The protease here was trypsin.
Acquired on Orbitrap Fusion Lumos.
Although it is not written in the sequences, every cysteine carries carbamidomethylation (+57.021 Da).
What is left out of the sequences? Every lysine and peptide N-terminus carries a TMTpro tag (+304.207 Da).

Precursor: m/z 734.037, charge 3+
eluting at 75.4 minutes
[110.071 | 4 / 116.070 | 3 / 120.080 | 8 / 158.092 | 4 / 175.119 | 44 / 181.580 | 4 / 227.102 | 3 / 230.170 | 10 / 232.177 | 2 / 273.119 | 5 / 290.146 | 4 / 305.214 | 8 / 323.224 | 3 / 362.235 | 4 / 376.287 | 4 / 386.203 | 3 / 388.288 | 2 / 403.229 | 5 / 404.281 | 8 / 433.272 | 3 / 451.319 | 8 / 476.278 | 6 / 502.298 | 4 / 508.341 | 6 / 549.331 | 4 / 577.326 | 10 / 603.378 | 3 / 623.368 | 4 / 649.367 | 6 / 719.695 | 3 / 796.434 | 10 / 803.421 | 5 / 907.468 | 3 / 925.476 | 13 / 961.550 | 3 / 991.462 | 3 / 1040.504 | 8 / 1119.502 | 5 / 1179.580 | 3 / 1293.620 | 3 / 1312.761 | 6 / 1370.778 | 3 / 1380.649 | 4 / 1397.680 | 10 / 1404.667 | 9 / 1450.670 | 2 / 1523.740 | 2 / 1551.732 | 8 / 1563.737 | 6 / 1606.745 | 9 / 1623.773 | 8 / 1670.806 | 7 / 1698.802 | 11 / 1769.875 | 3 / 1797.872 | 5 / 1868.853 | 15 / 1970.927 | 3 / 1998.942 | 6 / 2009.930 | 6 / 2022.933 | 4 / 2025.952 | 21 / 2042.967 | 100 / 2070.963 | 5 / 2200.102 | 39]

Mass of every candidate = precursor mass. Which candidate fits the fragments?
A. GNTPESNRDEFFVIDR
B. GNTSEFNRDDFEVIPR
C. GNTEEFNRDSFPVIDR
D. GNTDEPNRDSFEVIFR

Which one? A, GNTPESNRDEFFVIDR.

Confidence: firm
Interpreted peaks: y1+ (175.12), prec+ (2200.10), y7+ (925.48), b12+ (1698.80), b3+ (577.33), y6+ (796.43), y11+ (1397.68), y13-NH3+ (1606.75), b10+ (1404.67), imm. F (120.08), y8+ (1040.50), cleaved tag (305.21), b11+ (1551.73), y13+ (1623.77), a12+ (1670.81), b2+ (476.28), y5+ (649.37), y2-NH3+ (273.12), y3+ (403.23), b5+ (803.42), b13+ (1797.87), y11-NH3+ (1380.65), y2+ (290.15), a3+ (549.33), y1-NH3+ (158.09), y4+ (502.30), b1+ (362.24), y7-H2O+ (907.47), a13+ (1769.88), y9-NH3+ (1179.58), int(PE) (227.10), y3-NH3+ (386.20), y10-NH3+ (1293.62), a11+ (1523.74)